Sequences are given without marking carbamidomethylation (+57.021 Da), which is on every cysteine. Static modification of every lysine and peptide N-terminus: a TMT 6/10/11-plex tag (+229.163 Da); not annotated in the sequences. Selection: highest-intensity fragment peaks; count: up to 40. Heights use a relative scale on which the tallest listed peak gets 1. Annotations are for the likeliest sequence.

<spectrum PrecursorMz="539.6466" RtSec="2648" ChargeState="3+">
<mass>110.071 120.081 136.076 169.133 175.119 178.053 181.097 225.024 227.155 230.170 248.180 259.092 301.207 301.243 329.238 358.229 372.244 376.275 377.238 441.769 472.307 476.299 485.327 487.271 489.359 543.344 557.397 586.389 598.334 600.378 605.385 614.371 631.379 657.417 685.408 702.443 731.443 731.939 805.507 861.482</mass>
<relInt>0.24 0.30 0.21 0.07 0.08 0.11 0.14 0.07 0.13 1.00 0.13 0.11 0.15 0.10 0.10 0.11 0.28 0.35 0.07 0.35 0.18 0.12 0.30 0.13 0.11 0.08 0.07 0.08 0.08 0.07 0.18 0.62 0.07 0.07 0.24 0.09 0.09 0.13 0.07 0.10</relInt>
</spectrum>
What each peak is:
ion	m/z
intact tag	230.170
b4	614.371
b3	485.327
b2	372.244
b5	685.408
int. GGK	472.307
b1	301.207
y2-H2O	259.092
y6	861.482
int. AGGK	543.344
a5	657.417
Match: AAIEAAGGKIEE
ID confidence: 99%
Modifications: only the fixed ones
Formula: C65[13C]8H123N15[15N]2O23
Theoretical neutral mass: 1615.9187 Da
Explained intensity: 45%
Backbone bonds with an ion: 6 of 11
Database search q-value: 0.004
Neutral mass: 1615.918 Da
Residues whose order the peaks leave open: G7-E12

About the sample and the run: Proteins were cut into peptides with trypsin.